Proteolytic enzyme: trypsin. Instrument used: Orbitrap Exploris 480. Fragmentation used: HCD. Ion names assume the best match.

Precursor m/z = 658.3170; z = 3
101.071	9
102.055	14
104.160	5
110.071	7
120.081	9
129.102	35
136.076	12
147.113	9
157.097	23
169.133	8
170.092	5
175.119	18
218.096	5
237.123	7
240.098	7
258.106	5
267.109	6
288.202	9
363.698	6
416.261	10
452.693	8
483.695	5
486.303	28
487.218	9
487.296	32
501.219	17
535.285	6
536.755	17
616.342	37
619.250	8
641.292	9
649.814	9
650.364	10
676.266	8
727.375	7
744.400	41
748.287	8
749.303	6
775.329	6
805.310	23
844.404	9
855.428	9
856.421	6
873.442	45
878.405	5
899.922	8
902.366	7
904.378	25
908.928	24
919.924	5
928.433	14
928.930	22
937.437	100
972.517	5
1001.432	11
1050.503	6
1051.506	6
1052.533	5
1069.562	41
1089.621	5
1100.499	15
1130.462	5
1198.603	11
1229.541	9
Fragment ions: 175.119 y1, 288.202 y2, 416.261 y3, 487.296 y4, 616.342 y5, 744.400 y6, 873.442 y7, 972.517 y8, 1069.562 y9, 535.285 y9++, 1198.603 y10, 844.404 y15++, 908.928 y16++, 937.437 y17++, 157.097 b2, 775.329 b8, 904.378 b9, 452.693 b9++, 1001.432 b10, 501.219 b10++, 1100.499 b11, 1229.541 b12, 899.922 b17++, 727.375 y6-NH3, 363.698 y6-H2O++, 855.428 y7-H2O, 856.421 y7-NH3, 1052.533 y9-NH3, 928.433 y17-H2O++, 928.930 y17-NH3++, 129.102 a2, 240.098 int EQ-H2O, 258.106 int EQ, 267.109 int HE, 101.071 immonium Q, 102.055 immonium E, 110.071 immonium H
ID: VGED[-18.0106]GPTHEPVEQEAQIR
Match probability: 50%
Other possibilities: VGEDGPT[-18.0106]HEPVEQEAQIR [35%]; anything else [15%]